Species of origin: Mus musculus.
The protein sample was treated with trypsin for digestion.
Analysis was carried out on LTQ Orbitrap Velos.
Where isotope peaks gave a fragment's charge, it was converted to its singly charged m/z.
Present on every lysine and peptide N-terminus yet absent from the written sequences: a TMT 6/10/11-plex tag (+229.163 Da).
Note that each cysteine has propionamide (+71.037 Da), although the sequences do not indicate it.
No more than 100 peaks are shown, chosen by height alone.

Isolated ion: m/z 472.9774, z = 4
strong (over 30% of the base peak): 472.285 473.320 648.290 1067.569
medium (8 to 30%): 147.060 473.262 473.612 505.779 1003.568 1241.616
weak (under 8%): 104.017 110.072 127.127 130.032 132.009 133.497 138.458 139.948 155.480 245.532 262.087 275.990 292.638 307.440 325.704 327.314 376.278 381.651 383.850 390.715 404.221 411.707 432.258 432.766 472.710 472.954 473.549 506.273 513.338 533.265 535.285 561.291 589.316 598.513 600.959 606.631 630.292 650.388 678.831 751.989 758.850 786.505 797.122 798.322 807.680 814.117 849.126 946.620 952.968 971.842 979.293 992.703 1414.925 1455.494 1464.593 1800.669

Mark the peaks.
  376.278 y1 +K
  513.338 y2 +H
  650.388 y3 +H
  325.704 y3^2
  432.258 y5^2 +NV
  505.779 y6^2 +M(+15.99)
  1067.569 y7 +G
  1241.616 y8 +C
  678.831 y9^2 +D
  404.221 b1 +C
  533.265 b2 +E
  648.290 b3 +D
  1003.568 y7-CH4SO
  630.292 b3-H2O
  262.087 M(+15.99)N internal
  110.072 immonium H
  127.127 reporter

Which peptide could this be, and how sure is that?
CEDCGM(+15.99)NVHHK 99%